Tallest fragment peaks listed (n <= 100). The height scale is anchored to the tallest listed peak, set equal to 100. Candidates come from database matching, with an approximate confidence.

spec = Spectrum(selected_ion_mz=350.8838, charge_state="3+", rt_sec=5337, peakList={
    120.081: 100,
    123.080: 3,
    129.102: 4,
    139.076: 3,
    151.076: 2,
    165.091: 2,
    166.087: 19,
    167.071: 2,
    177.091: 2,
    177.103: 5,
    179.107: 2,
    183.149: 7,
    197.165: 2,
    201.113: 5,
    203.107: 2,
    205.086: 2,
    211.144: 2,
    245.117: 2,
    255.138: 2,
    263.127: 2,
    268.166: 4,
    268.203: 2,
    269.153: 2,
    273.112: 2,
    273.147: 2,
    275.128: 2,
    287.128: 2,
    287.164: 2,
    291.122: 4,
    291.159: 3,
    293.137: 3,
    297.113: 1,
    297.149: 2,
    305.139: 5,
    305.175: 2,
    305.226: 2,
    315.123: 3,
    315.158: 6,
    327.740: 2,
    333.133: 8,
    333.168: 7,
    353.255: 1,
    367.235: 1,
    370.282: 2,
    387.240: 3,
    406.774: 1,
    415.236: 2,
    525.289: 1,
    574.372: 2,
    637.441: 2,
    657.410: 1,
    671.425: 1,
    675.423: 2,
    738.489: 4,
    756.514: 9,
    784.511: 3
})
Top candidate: KKLPLGFTF (very strong)
Chemical formula: C53H83N11O11
Calculated monoisotopic mass: 1049.6274 Da
Bond coverage: 5 of 8
Order not shown by the fragments: P4-G6
Fragment ions:
166.087  y1
129.102  b2^2
370.282  b3
637.441  b6
784.511  b7
353.255  b3-NH3
756.514  a7
183.149  internal LP-CO
211.144  internal LP
268.166  internal PLG
415.236  internal PLGF
120.081  imm. F

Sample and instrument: This sample is of Homo sapiens origin. Conditions of this sample: material: primary tumor tissue (colon); clinical group: colorectal adenocarcinoma; extract: HLA class I peptides (W6/32 immunoprecipitation). Take into account that no protease digestion was applied to these peptides. MS used: Orbitrap Ascend.